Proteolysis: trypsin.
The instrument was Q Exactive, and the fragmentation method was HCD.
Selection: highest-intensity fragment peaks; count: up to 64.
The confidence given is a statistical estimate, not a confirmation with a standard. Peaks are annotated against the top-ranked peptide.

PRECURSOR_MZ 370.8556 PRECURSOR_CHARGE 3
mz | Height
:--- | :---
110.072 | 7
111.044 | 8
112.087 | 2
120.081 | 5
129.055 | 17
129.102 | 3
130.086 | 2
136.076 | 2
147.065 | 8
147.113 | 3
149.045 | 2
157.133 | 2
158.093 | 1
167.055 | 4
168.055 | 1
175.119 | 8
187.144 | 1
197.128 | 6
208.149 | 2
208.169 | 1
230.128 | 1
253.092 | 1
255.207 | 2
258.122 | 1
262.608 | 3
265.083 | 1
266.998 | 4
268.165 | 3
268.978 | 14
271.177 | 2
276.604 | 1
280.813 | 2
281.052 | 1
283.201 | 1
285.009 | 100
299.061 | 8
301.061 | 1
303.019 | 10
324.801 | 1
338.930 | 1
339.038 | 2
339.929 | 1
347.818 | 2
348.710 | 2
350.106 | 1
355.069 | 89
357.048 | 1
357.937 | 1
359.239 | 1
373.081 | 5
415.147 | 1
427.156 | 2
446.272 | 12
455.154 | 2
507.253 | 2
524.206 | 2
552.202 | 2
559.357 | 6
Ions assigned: y4 446.272 | y1 175.119 | imm. H 110.072 | y5 559.357 | y6^2 348.710 | b5 552.202 | a5 524.206 | y9^2 507.253 | imm. R-NH3 112.087 | y2-NH3 271.177 | y1-NH3 158.093 | b5^2 276.604 | y3 359.239 | b4 415.147
Peptide matches:
- PSDDHISALR: probable
Calculated mass: 1109.5465 Da | Cleavages seen: 6 of 9 | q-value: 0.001 | Precursor neutral mass: 1109.545 Da | Stretches of unproven order: S2-D4, A8-L9